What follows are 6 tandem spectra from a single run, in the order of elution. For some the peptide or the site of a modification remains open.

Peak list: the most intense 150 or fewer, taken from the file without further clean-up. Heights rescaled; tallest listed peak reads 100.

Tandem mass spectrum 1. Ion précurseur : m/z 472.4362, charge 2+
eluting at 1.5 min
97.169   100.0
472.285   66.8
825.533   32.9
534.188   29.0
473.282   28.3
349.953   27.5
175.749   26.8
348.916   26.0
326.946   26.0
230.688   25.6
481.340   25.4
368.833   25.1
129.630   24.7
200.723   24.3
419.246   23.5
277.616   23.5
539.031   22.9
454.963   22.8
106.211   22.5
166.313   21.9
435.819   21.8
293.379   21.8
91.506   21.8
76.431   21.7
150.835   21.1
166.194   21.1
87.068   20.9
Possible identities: no peptide assigned

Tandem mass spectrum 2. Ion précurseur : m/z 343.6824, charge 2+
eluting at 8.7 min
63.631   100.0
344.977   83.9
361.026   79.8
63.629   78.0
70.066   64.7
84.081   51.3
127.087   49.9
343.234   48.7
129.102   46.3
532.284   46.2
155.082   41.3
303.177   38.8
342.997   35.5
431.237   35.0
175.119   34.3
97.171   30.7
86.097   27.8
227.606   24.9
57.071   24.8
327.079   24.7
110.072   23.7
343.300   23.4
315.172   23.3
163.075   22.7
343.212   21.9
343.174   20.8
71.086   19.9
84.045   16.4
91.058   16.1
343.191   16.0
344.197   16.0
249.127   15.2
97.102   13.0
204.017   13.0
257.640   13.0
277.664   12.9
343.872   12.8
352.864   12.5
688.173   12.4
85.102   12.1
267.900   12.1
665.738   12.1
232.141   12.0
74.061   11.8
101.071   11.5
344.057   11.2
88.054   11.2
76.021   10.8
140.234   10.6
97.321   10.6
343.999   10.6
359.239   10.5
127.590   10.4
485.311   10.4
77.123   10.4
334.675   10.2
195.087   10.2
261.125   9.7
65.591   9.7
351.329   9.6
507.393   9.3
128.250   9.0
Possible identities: {"GPTQAGR": 0.95}
Bond coverage: 6 of 6 | Taxon: Drosophila melanogaster
Labelled peaks: immonium P at 70.066 | immonium T at 74.061 | immonium Q-NH3 at 84.045 | immonium Q at 101.071 | a2 at 127.087 | b2 at 155.082 | y1 at 175.119 | y2 at 232.141 | y5-H2O^2+ at 257.640 | y3 at 303.177 | y6^2+ at 315.172 | precursor-H2O^2+ at 334.675 | y4 at 431.237 | y5 at 532.284

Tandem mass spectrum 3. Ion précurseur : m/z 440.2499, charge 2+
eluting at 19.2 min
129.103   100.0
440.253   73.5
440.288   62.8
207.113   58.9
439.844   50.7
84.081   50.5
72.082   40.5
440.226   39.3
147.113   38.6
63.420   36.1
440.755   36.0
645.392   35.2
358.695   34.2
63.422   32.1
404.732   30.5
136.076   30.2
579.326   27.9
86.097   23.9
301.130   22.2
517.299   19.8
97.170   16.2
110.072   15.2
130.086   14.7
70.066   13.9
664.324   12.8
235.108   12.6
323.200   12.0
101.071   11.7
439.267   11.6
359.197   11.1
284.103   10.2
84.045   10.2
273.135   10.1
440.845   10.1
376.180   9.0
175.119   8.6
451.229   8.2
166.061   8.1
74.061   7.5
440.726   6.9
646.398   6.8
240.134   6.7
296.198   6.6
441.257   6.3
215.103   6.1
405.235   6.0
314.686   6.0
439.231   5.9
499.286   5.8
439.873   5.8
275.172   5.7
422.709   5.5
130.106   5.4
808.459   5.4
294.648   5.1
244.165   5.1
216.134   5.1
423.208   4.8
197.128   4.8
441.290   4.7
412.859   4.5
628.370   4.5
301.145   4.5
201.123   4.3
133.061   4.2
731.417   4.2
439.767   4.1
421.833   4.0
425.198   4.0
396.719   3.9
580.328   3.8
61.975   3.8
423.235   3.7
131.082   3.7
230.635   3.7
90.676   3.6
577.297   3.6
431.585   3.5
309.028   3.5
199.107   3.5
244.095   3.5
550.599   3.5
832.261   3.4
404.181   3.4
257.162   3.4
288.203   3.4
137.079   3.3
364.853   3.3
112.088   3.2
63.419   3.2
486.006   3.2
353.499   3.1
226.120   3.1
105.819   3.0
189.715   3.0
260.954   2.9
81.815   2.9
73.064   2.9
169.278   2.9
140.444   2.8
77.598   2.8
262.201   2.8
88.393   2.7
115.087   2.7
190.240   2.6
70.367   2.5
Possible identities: {"AYKELQK": 0.75}
Labelled peaks: immonium E-H2O at 84.045 | immonium K-NH3 at 84.081 | immonium L/I at 86.097 | immonium Q at 101.071 | y1-H2O at 129.103 | y1-NH3 at 130.086 | y1-H2O M+1 at 130.106 | immonium Y at 136.076 | immonium Y M+1 at 137.079 | y1 at 147.113 | a2 at 207.113 | b2 at 235.108 | y2-H2O at 257.162 | y2 at 275.172 | y5-NH3^2+ at 314.686 | y5^2+ at 323.200 | y6^2+ at 404.732 | y6^2+ M+1 at 405.235 | precursor^2+ at 440.253 | precursor^2+ M+1 at 440.755 | precursor^2+ M+2 at 441.257 | y4-H2O at 499.286 | y4 at 517.299 | y5-NH3 at 628.370 | y5 at 645.392 | y5 M+1 at 646.398 | y6 at 808.459

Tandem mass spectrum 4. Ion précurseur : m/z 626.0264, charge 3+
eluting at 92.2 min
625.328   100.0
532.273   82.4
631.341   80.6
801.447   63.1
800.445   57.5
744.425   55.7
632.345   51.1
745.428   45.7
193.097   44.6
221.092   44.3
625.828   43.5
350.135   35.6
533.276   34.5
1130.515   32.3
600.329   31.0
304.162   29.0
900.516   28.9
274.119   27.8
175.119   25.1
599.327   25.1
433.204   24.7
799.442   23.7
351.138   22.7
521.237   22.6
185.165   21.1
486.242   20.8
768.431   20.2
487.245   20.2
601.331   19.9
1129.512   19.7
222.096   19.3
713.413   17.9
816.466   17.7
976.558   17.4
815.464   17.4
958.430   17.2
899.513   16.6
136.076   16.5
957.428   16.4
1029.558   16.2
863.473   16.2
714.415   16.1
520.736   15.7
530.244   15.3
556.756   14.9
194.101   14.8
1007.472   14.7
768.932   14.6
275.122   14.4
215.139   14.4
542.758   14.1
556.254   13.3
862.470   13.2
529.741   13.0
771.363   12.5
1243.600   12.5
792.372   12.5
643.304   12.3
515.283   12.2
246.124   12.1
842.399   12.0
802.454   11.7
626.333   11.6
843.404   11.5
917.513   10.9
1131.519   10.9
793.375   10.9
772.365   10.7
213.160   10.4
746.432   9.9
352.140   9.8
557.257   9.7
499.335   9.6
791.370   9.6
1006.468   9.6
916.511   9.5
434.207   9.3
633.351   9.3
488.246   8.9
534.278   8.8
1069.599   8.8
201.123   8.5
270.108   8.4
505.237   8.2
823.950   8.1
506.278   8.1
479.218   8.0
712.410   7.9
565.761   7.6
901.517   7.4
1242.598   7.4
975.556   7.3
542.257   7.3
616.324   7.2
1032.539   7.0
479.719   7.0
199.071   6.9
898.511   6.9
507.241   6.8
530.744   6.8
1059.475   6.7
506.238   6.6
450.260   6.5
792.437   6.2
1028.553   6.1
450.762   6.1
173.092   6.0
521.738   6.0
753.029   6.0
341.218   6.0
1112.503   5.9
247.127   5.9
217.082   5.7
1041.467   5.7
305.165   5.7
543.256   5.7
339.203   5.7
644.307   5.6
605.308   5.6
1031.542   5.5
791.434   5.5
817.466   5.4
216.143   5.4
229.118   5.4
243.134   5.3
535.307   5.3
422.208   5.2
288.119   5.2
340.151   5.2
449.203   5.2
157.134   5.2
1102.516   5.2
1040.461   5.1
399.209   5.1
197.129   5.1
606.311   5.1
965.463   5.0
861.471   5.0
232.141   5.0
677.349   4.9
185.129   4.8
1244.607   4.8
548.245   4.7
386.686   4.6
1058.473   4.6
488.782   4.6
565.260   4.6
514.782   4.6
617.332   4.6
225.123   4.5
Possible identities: unknown

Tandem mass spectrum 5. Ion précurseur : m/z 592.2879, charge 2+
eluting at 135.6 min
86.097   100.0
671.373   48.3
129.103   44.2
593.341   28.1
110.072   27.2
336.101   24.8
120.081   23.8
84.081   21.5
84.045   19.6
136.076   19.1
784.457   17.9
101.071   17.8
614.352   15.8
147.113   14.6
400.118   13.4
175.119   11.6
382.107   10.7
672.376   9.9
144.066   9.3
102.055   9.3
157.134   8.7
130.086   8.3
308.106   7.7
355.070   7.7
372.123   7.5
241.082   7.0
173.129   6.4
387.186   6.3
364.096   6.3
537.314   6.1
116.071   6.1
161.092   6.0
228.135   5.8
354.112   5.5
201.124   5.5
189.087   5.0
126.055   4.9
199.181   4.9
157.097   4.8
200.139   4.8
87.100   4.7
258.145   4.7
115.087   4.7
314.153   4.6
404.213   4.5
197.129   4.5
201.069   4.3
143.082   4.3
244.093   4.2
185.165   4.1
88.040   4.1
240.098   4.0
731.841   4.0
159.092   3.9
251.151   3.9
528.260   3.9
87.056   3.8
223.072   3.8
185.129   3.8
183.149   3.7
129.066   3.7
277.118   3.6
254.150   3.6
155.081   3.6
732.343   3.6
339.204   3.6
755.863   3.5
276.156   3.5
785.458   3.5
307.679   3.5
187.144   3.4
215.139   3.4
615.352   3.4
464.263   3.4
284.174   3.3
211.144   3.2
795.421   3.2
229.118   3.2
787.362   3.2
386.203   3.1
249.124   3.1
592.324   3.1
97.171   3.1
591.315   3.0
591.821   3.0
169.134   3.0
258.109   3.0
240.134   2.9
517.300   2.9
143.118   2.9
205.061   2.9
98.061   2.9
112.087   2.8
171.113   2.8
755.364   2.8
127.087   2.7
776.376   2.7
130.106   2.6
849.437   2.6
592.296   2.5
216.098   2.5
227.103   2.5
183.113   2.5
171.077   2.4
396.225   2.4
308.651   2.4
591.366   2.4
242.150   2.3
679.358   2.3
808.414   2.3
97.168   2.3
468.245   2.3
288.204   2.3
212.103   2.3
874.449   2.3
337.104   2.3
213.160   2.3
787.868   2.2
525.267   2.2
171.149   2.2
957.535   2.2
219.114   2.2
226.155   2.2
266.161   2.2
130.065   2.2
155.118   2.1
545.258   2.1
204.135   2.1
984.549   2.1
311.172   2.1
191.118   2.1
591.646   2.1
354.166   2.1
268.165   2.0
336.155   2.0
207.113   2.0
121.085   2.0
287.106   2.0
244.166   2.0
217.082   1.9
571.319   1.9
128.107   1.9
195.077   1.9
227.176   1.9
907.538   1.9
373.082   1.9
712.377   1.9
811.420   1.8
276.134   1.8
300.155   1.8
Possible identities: unidentified

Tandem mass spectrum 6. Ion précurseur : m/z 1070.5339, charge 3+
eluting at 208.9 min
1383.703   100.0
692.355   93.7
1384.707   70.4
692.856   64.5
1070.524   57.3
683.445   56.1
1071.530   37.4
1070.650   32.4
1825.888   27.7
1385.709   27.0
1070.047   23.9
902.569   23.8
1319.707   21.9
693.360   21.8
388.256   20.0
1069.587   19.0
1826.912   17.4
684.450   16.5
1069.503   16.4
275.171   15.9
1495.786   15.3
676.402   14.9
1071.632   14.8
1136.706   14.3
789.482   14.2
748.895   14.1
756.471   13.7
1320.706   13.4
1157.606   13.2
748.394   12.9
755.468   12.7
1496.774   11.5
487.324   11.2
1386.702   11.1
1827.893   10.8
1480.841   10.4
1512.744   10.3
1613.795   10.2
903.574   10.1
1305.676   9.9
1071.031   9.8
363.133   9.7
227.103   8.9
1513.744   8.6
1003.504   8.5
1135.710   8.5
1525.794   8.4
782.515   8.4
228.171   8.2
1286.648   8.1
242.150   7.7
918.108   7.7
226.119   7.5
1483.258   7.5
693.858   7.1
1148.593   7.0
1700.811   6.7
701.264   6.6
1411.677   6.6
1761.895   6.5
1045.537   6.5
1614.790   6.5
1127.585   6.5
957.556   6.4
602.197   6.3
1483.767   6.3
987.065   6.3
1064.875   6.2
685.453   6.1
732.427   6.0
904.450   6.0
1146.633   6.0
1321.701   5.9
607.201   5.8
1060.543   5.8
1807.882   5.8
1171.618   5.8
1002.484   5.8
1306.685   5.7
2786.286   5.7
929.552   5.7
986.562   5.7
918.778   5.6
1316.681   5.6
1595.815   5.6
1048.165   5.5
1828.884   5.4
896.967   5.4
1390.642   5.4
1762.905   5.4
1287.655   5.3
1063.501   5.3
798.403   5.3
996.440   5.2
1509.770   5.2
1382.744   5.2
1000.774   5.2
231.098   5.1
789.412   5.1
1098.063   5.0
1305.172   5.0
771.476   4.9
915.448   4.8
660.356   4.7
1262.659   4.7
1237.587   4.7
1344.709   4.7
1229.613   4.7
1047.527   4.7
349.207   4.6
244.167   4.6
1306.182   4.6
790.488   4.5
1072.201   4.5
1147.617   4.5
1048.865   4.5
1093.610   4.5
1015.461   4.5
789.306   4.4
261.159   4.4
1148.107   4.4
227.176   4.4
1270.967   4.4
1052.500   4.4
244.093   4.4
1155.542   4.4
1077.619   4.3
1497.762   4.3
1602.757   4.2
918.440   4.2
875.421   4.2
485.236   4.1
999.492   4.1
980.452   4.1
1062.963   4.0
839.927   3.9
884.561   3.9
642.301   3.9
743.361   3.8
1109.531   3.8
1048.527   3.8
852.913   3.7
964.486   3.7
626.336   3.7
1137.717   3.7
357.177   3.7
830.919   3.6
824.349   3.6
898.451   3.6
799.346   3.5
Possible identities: not identified

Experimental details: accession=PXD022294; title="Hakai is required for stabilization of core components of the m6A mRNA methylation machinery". The sample was obtained from Drosophila melanogaster. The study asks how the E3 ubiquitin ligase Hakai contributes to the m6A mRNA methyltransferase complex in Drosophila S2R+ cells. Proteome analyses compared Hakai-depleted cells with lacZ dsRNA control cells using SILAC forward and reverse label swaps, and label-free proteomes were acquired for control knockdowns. Enzyme: trypsin. Tandem mass spectra were obtained on Q Exactive Plus by means of HCD fragmentation.